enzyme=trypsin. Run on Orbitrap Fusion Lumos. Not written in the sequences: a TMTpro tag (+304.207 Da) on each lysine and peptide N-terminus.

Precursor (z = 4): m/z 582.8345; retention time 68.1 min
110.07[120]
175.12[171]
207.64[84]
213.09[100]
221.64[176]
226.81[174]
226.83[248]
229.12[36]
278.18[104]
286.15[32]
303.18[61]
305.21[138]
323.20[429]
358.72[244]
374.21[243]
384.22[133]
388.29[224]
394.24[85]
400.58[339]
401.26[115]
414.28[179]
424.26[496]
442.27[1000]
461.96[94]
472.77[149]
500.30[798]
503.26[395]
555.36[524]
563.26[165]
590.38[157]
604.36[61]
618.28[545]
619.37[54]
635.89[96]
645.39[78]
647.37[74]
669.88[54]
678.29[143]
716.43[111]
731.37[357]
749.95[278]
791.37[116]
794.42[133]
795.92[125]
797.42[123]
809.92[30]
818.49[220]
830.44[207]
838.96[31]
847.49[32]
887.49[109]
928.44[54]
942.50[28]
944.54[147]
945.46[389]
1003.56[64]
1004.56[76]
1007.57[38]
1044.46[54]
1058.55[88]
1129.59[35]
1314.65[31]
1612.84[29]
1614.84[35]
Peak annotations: immonium H 110.07; y1 175.12; internal PD 213.09; b1^2 221.64; internal ID 229.12; b2^2 278.18; y3-17 286.15; y3 303.18; tag ion 305.21; y4 374.21; b4^2 384.22; b5^3 400.58; a1 414.28; b6^3 424.26; b1 442.27; b7^3 461.96; b8^3 500.30; y5 503.26; b2 555.36; y6 618.28; internal DKA 619.37; b6^2 635.89; internal PDK 645.39; internal PDKA 716.43; y7 731.37; b8^2 749.95; y8 830.44; y13^2 838.96; y14^2 887.49; y9-17 928.44; internal PDKAID 944.54; y9 945.46; y10 1058.55; y11 1129.59
Sequences that fit:
#1 HLPDKAIDVIDEAGAR	almost certain, 99%
Modifications: only the fixed ones | Formula: C90[13C]14H172N24[15N]4O31 | Theoretical neutral mass: 2327.3094 Da | Precursor mass error: -0.2 ppm | Matched intensity: 69% | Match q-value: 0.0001